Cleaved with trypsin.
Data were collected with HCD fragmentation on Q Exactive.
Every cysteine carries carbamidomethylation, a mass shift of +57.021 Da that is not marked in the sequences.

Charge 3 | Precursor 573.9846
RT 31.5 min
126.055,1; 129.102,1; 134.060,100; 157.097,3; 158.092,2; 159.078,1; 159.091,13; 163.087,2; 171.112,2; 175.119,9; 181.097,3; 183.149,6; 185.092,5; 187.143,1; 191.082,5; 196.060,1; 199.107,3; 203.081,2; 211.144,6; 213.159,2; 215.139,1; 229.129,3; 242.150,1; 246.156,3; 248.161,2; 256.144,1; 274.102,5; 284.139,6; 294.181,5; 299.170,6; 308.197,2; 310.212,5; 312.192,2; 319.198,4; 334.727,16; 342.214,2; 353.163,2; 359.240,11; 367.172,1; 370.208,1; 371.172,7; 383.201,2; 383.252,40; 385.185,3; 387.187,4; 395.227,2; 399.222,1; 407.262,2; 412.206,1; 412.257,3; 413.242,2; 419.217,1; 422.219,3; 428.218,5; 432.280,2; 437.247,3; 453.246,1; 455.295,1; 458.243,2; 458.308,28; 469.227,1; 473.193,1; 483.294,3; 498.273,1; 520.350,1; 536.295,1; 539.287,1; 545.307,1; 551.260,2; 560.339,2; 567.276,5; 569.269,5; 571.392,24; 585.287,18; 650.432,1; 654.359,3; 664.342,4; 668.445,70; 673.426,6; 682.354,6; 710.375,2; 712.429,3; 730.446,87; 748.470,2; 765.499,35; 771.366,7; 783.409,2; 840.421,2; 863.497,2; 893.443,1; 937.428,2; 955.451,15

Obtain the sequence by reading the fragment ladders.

Precursor (3+) at m/z 573.9846: neutral mass 1718.932 Da.

Take water plus a proton (19.018) as the start and read the y series from the C-terminus:
y1 175.119: +156.101 = R
y2 246.156: +71.037 = A
y3 359.240: +113.084 = L/I
y4 458.308: +99.068 = V
y5 571.392: +113.084 = L/I
y6 668.445: +97.053 = P
y7 765.499: +97.054 = P
From the last y ion to the intact peptide (MH+): 954.44 = a gap, left open

b fragments, read from the N-terminus, starting with one proton (1.007):
b2 185.092: +184.085 = a gap that may be P + S (this step gives no order)
b3 371.172: +186.080 = W
b5 569.269: +198.097 = a gap that may be P + T (this step gives no order)
b6 682.354: +113.085 = L/I
b7 783.409: +101.055 = T
b8 840.421: +57.012 = G
b9 955.451: +115.030 = D

From these steps alone: <184.085>W<198.097>LTGDPPLVLAR. Each L may be isoleucine.

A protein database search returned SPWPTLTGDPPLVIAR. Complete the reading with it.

SP weighs 184.085, for the gap of 184.085.
PT weighs 198.100, for the gap of 198.097.
The peptide's calculated mass is 1718.936 Da.

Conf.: 0.99
Explained peaks:
| m/z | ion |
|---|---|
| 157.097 | a2 |
| 158.092 | y1-NH3 |
| 159.078 | int(TG) |
| 159.091 | imm W |
| 171.112 | int(PT-CO) |
| 175.119 | y1 |
| 181.097 | int(PT-H2O) |
| 183.149 | int(PL-CO) |
| 185.092 | b2 |
| 187.143 | int(TL-CO) |
| 199.107 | int(PT) |
| 211.144 | int(PL) |
| 213.159 | int(LV) |
| 215.139 | int(TL) |
| 229.129 | y2-NH3 |
| 246.156 | y2 |
| 256.144 | int(PW-CO) |
| 274.102 | int(TGD) |
| 284.139 | int(PW) |
| 294.181 | int(PTL-H2O) |
| 308.197 | int(PPL) |
| 310.212 | int(PLV) |
| 312.192 | int(PTL) |
| 334.727 | y6^2+ |
| 342.214 | y3-NH3 |
| 353.163 | b3-H2O |
| 359.240 | y3 |
| 371.172 | b3 |
| 383.252 | y7^2+ |
| 385.185 | int(WPT) |
| 387.187 | int(LTGD) |
| 407.262 | int(PPLV) |
| 413.242 | int(PTLT) |
| 458.308 | y4 |
| 498.273 | int(WPTL) |
| 520.350 | int(PPLVI) |
| 551.260 | b5-H2O |
| 569.269 | b5 |
| 571.392 | y5 |
| 585.287 | int(PTLTGD) |
| 654.359 | a6 |
| 664.342 | b6-H2O |
| 668.445 | y6 |
| 682.354 | b6 |
| 748.470 | y7-NH3 |
| 765.499 | y7 |
| 783.409 | b7 |
| 840.421 | b8 |
| 863.497 | y8-NH3 |
| 955.451 | b9 |